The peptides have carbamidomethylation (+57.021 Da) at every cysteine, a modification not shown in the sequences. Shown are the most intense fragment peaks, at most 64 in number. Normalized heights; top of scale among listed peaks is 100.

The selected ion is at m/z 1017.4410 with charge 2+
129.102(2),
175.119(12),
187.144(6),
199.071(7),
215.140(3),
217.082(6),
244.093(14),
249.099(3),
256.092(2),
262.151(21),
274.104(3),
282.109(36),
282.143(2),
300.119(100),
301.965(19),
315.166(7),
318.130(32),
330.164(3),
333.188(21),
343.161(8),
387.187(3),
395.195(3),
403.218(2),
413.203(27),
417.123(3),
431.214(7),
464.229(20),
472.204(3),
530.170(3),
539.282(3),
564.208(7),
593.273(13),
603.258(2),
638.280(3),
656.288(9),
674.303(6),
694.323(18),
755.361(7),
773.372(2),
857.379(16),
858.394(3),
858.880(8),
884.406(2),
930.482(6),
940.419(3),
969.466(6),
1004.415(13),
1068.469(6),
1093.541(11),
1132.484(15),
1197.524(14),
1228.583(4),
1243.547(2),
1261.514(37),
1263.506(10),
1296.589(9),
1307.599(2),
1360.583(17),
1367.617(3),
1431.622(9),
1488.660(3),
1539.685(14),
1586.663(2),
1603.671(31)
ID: DTTLN[Deamidated]GAVEQM[Oxidation]YTEMASR (99%)
Chemical formula: C82H132N22O34S2; Precursor mass error: -2.1 ppm; Explained intensity: 78%; Bonds covered: 16 of 17; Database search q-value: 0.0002; Order taken from the database: D1-T2
Assignments: y1 at 175.119; int. TL-CO at 187.144; b2-H2O at 199.071; int. TL at 215.140; b2 at 217.082; int. N[Deamidated]GA at 244.093; y2 at 262.151; b3-H2O at 300.119; b3 at 318.130; int. TLN[Deamidated] at 330.164; y3 at 333.188; int. N[Deamidated]GAV at 343.161; int. TLN[Deamidated]G at 387.187; a4 at 403.218; b4-H2O at 413.203; b4 at 431.214; y4 at 464.229; y5 at 593.273; b6 at 603.258; b7-H2O at 656.288; b7 at 674.303; y6 at 694.323; b8-H2O at 755.361; b8 at 773.372; y7 at 857.379; y15²⁺ at 858.880; b9-H2O at 884.406; y8-CH4SO at 940.419; y8 at 1004.415; y9 at 1132.484; y10-CH4SO at 1197.524; y10 at 1261.514; y11-CH4SO at 1296.589; y11 at 1360.583; y12 at 1431.622; y13 at 1488.660; y14-CH4SO at 1539.685; y14-NH3 at 1586.663; y14 at 1603.671

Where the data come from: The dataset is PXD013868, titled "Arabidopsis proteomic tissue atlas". The sample was taken from Arabidopsis thaliana. Conditions of this sample: strain: Columbia-0; genotype: wild type. The digestion used trypsin. Precursors were fragmented using HCD; instrument: Q Exactive HF.